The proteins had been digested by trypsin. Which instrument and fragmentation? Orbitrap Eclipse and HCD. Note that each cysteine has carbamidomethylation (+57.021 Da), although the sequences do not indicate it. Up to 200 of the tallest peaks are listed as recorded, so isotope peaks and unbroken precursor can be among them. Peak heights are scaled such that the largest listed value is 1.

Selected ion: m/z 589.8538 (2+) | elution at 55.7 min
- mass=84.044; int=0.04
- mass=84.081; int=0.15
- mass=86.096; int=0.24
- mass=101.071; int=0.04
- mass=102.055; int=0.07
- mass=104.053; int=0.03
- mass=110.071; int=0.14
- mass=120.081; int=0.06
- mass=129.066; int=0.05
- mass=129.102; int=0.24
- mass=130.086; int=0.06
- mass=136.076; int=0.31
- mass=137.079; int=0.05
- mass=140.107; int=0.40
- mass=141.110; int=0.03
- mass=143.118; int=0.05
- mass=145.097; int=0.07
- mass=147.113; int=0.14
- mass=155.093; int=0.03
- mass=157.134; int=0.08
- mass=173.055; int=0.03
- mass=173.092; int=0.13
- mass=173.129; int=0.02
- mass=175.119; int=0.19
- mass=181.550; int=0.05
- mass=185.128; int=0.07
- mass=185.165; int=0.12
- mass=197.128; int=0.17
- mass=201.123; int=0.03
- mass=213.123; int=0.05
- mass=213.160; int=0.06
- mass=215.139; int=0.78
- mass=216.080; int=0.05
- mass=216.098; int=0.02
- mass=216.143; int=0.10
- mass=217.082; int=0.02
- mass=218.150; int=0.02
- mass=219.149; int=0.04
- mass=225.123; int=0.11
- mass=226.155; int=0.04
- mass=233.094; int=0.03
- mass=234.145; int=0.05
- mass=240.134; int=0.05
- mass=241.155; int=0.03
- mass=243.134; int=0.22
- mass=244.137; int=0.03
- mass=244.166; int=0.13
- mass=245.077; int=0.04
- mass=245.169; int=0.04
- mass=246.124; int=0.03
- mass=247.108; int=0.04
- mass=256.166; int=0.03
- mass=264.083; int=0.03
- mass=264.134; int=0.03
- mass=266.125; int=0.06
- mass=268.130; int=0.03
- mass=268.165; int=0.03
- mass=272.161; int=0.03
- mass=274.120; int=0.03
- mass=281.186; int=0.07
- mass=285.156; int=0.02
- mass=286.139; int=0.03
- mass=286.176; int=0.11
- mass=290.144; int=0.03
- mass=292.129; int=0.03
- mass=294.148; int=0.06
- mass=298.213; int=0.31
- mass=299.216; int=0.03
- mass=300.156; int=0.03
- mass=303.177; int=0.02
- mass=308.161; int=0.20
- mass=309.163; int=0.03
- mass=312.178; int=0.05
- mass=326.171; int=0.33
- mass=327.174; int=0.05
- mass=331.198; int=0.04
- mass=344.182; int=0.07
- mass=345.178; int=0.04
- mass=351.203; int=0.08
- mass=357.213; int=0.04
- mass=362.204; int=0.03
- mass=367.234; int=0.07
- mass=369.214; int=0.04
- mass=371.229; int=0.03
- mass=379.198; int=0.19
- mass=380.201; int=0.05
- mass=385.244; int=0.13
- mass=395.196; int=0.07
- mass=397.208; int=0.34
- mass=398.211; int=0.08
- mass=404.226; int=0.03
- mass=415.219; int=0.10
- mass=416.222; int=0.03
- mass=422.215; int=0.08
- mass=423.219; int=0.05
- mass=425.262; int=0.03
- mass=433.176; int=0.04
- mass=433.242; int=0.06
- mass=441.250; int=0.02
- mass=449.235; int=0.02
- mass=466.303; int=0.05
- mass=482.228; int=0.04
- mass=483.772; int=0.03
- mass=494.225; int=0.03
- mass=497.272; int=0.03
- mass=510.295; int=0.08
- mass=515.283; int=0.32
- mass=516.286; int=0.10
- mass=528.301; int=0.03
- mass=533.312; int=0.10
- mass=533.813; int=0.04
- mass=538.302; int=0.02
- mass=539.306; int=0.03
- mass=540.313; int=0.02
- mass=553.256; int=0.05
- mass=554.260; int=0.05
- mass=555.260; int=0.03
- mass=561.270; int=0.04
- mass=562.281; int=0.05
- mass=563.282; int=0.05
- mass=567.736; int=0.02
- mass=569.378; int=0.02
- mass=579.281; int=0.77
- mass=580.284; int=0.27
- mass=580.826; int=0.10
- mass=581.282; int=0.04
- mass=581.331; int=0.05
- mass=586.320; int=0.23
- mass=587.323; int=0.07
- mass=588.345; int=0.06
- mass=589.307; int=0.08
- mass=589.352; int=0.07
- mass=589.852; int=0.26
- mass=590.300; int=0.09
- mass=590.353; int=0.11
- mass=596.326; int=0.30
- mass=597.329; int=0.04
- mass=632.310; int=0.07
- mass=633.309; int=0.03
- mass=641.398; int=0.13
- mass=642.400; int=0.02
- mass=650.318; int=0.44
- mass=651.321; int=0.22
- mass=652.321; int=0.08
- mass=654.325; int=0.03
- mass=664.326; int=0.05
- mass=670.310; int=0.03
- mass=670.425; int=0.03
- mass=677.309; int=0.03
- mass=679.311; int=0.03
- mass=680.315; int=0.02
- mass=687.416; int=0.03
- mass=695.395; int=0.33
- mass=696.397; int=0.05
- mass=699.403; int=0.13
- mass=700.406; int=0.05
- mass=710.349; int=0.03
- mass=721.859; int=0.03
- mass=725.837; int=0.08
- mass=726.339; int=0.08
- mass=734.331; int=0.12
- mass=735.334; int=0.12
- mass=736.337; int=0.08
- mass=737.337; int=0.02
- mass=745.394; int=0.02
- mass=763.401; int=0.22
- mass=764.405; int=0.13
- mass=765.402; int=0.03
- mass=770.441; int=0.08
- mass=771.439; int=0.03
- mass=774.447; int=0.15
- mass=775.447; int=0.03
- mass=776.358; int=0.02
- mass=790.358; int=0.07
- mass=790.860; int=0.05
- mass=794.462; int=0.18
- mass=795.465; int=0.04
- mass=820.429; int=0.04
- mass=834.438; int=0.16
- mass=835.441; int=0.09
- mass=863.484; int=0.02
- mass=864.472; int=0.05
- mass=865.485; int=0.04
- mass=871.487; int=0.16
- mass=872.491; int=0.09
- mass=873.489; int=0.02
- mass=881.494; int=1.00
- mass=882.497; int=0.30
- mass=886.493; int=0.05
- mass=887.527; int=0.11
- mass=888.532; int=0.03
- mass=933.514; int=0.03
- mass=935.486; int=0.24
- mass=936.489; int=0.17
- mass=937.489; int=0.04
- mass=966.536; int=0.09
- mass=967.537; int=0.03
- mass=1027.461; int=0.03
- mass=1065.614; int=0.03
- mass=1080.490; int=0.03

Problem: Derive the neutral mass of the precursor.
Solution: The expression (m/z − 1.00728) × 2 evaluates to 1177.693 Da.

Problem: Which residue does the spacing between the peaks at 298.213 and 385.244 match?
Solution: The residue mass of serine (S) is 87.032, which matches the gap of 87.031.

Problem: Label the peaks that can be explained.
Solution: 175.119 y1 +R, 312.178 y2 +H, 425.262 y3 +L, 539.306 y4 +N, 596.326 y5 +G, 695.395 y6 +V, 794.462 y7 +V, 881.494 y8 +S, 441.250 y8^2, 1065.614 y9 +K(prop), 533.312 y9^2, 298.213 b2 +LK(prop), 385.244 b3 +S, 863.484 y8-H2O, 864.472 y8-NH3, 281.186 b2-NH3, 367.234 b3-H2O, 466.303 b4-H2O, 369.214 b7-NH3^2, 589.852 prec^2, 256.166 internal VVG, 268.165 internal SVV-H2O, 285.156 internal GNL, 286.176 internal SVV, 371.229 internal K(prop)SV, 422.215 internal GNLH, 86.096 imm L/I, 110.071 imm H, 299.216 b2 iso1, 533.813 y9^2 iso1, 590.353 prec^2 iso1, 597.329 y5 iso1, 696.397 y6 iso1, 795.465 y7 iso1, 882.497 y8 iso1

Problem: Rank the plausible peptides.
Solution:
1) LK(prop)SVVGNLHR (90%)

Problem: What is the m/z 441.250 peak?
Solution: The signal at m/z 441.250 is annotated y8^2: the last 8 residues (SVVGNLHR), charge 2+.